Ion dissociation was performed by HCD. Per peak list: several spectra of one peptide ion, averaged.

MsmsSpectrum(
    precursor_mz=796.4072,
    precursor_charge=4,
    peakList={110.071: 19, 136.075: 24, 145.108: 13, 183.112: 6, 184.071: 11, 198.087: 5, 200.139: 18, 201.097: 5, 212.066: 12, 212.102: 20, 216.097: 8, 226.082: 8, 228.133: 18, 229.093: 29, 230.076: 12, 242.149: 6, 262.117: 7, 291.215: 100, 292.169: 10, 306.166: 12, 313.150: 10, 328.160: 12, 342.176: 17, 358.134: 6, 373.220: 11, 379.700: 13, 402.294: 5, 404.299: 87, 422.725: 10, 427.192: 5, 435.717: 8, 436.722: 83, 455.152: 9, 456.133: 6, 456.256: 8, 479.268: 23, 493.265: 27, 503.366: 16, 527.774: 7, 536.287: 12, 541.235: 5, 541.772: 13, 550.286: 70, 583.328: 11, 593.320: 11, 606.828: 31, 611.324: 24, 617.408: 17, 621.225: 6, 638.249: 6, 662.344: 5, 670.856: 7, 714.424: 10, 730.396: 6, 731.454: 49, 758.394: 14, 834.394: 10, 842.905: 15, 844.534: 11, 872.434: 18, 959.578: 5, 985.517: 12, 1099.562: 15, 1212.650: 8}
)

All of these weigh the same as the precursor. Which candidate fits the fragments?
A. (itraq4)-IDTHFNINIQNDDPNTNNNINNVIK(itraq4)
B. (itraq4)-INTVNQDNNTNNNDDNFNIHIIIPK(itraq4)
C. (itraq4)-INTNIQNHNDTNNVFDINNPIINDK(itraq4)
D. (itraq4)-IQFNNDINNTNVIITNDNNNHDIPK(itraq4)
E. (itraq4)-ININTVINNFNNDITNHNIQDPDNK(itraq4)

Chosen: A ((itraq4)-IDTHFNINIQNDDPNTNNNINNVIK(itraq4)). b and y ions matched in the spectrum: 21 for A, 1 for B, 3 for C, 1 for D and 2 for E.

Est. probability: 0.99
Assignments: 110.071 (immonium H); 145.108 (whole tag); 198.087 (int NT-H2O); 200.139 (int NI-CO); 201.097 (int NN-CO); 212.102 (int PN); 216.097 (int NT); 228.133 (int NI); 229.093 (int NN); 230.076 (int ND); 242.149 (int IQ); 262.117 (int FN); 291.215 (y1); 306.166 (b4^2); 313.150 (int PNT); 328.160 (int NNV); 342.176 (int NIN); 358.134 (int QND); 373.220 (b2); 379.700 (b5^2); 404.299 (y2); 427.192 (int PNTN); 436.722 (b6^2); 456.256 (b3-H2O); 493.265 (b7^2); 503.366 (y3); 541.235 (int PNTNN); 541.772 (b8-NH3^2); 550.286 (b8^2); 583.328 (a4); 593.320 (b4-H2O); 606.828 (b9^2); 611.324 (b4); 617.408 (y4); 662.344 (b10-NH3^2); 670.856 (b10^2); 714.424 (y5-NH3); 730.396 (a5); 731.454 (y5); 758.394 (b5); 834.394 (b13-NH3^2); 842.905 (b13^2); 844.534 (y6); 872.434 (b6); 985.517 (b7); 1099.562 (b8); 1212.650 (b9)